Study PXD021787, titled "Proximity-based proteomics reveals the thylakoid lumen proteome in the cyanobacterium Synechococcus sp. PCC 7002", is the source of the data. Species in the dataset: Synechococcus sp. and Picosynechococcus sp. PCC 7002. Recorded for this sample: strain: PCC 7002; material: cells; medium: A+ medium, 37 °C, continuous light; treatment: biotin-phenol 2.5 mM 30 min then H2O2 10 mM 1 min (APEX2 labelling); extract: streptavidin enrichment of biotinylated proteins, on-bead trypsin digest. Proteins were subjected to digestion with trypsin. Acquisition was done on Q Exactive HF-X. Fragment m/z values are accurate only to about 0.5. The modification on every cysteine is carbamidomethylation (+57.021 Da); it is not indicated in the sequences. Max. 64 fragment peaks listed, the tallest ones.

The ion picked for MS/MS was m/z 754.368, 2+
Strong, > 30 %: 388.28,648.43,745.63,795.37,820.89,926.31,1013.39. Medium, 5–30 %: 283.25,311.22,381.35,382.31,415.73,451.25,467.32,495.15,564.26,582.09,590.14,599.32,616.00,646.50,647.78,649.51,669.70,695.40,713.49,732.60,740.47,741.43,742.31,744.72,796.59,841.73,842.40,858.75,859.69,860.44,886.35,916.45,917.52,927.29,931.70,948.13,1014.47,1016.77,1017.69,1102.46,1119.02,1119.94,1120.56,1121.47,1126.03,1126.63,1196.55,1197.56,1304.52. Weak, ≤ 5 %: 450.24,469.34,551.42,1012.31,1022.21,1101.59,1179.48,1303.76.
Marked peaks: 283.25: a2 | 311.22: b2 | 382.31: b3 | 388.28: y4 | 467.32: a4 | 495.15: b4 | 551.42: y5 | 564.26: b5-H2O | 582.09: b5 | 599.32: y11 2+ | 648.43: y6 | 649.51: y6 iso1 | 695.40: b6-H2O | 713.49: b6 | 745.63: p-H2O 2+ | 795.37: y7 | 842.40: b7-H2O | 860.44: b7 | 926.31: y8 | 927.29: y8 iso1 | 1013.39: y9 | 1014.47: y9 iso1 | 1102.46: b9-H2O | 1120.56: b9 | 1121.47: b9 iso1 | 1126.63: y10 | 1179.48: y11-H2O | 1197.56: y11 | 1304.52: b11
Putative peptide: FYALSMFPYPSGK, very strong, 99%
Modifications: none
Monoisotopic mass: 1506.7217 Da
Intensity explained: 65%
Backbone bonds with an ion: 9 of 12
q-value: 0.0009